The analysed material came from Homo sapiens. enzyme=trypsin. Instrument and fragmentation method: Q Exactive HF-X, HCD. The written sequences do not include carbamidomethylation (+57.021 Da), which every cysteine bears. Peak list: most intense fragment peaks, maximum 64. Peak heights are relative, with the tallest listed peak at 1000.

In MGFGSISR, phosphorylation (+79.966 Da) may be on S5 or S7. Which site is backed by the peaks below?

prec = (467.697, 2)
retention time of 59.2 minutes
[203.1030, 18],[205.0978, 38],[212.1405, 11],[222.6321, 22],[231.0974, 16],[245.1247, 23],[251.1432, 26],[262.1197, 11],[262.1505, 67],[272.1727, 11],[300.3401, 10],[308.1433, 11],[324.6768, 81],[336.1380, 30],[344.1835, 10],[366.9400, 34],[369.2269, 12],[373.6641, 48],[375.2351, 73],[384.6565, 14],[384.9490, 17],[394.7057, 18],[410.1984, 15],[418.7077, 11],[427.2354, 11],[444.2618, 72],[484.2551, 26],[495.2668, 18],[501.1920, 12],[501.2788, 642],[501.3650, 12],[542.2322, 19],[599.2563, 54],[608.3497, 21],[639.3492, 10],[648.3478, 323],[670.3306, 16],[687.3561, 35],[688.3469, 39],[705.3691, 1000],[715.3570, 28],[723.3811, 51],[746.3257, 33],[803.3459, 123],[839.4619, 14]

Placement on S5 fits y2 at 262.1505 and y3 at 375.2351; placement on S7 does not. MGFGS(ph)ISR, modified at S5.

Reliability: 0.99
Peak identities:
| m/z | ion |
|---|---|
| 205.0978 | internal GF |
| 222.6321 | y4-98^2 |
| 245.1247 | y2-17 |
| 251.1432 | y5-98^2 |
| 262.1197 | internal GFG |
| 262.1505 | y2 |
| 308.1433 | a3 |
| 324.6768 | y6-98^2 |
| 336.1380 | b3 |
| 373.6641 | y6^2 |
| 375.2351 | y3 |
| 418.7077 | parent-98^2 |
| 444.2618 | y4-98 |
| 501.2788 | y5-98 |
| 542.2322 | y4 |
| 599.2563 | y5 |
| 648.3478 | y6-98 |
| 705.3691 | y7-98 |
| 746.3257 | y6 |
| 803.3459 | y7 |